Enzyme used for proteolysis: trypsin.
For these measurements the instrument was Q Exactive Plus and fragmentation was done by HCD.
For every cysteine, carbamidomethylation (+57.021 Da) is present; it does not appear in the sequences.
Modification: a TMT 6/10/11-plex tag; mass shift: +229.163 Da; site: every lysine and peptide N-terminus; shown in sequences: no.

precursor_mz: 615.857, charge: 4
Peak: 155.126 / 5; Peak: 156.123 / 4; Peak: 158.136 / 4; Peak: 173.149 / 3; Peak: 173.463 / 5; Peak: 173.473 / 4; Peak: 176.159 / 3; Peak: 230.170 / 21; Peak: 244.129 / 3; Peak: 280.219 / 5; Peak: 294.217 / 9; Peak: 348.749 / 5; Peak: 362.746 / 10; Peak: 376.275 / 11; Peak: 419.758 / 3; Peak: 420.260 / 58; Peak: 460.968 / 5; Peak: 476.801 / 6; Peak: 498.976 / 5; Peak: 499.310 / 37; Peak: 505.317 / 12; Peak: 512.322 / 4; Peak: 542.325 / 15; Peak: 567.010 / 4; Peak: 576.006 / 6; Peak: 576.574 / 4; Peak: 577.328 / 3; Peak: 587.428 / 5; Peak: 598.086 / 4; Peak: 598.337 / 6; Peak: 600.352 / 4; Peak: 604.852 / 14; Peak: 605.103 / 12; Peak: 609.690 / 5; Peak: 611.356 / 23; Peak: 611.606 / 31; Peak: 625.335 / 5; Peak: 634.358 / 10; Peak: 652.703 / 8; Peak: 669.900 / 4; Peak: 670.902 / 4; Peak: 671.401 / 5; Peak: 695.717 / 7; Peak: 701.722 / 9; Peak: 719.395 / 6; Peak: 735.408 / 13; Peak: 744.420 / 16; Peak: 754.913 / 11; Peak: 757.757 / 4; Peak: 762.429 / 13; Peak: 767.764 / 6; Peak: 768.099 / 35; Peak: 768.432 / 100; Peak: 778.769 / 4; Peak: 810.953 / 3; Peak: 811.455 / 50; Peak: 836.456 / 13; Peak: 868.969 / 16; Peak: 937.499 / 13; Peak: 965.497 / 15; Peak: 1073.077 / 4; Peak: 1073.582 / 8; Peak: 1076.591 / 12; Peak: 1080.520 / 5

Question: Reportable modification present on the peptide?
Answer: Nope.

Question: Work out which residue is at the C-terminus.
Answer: K (lysine).

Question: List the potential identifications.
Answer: KHDLAKDETTEEK, 99%

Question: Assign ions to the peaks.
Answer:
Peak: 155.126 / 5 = ?; Peak: 156.123 / 4 = ?; Peak: 158.136 / 4 = ?; Peak: 173.149 / 3 = ?; Peak: 173.463 / 5 = ?; Peak: 173.473 / 4 = ?; Peak: 176.159 / 3 = ?; Peak: 230.170 / 21 = tag ion; Peak: 244.129 / 3 = ?; Peak: 280.219 / 5 = ?; Peak: 294.217 / 9 = b1^2; Peak: 348.749 / 5 = ?; Peak: 362.746 / 10 = b2^2; Peak: 376.275 / 11 = y1; Peak: 419.758 / 3 = ?; Peak: 420.260 / 58 = b3^2; Peak: 460.968 / 5 = b6^3; Peak: 476.801 / 6 = b4^2; Peak: 498.976 / 5 = ?; Peak: 499.310 / 37 = b7^3; Peak: 505.317 / 12 = y2; Peak: 512.322 / 4 = b5^2; Peak: 542.325 / 15 = b8^3; Peak: 567.010 / 4 = ?; Peak: 576.006 / 6 = b9^3; Peak: 576.574 / 4 = ?; Peak: 577.328 / 3 = ?; Peak: 587.428 / 5 = b1; Peak: 598.086 / 4 = ?; Peak: 598.337 / 6 = ?; Peak: 600.352 / 4 = ?; Peak: 604.852 / 14 = ?; Peak: 605.103 / 12 = ?; Peak: 609.690 / 5 = b10^3; Peak: 611.356 / 23 = precursor-H2O^4; Peak: 611.606 / 31 = precursor-NH3^4; Peak: 625.335 / 5 = y12^3; Peak: 634.358 / 10 = y3; Peak: 652.703 / 8 = b11^3; Peak: 669.900 / 4 = ?; Peak: 670.902 / 4 = ?; Peak: 671.401 / 5 = ?; Peak: 695.717 / 7 = b12^3; Peak: 701.722 / 9 = ?; Peak: 719.395 / 6 = y8^2; Peak: 735.408 / 13 = y4; Peak: 744.420 / 16 = ?; Peak: 754.913 / 11 = y9^2; Peak: 757.757 / 4 = ?; Peak: 762.429 / 13 = ?; Peak: 767.764 / 6 = ?; Peak: 768.099 / 35 = ?; Peak: 768.432 / 100 = ?; Peak: 778.769 / 4 = ?; Peak: 810.953 / 3 = ?; Peak: 811.455 / 50 = y10^2; Peak: 836.456 / 13 = y5; Peak: 868.969 / 16 = y11^2; Peak: 937.499 / 13 = y12^2; Peak: 965.497 / 15 = y6; Peak: 1073.077 / 4 = ?; Peak: 1073.582 / 8 = ?; Peak: 1076.591 / 12 = ?; Peak: 1080.520 / 5 = y7

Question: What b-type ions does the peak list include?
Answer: b1, b2, b3, b4, b5, b6, b7, b8, b9, b10, b11 and b12.

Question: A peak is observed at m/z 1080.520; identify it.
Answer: m/z 1080.520 is identified as y7, representing the last 7 residues (DETTEEK), charge 1+.

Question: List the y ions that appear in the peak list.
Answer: y1, y2, y3, y4, y5, y6, y7, y8, y9, y10, y11 and y12.

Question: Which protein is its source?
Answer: Proteasome subunit alpha type (CTHT_0064110, G0SEK9, Chaetomium thermophilum), residues 239 to 251.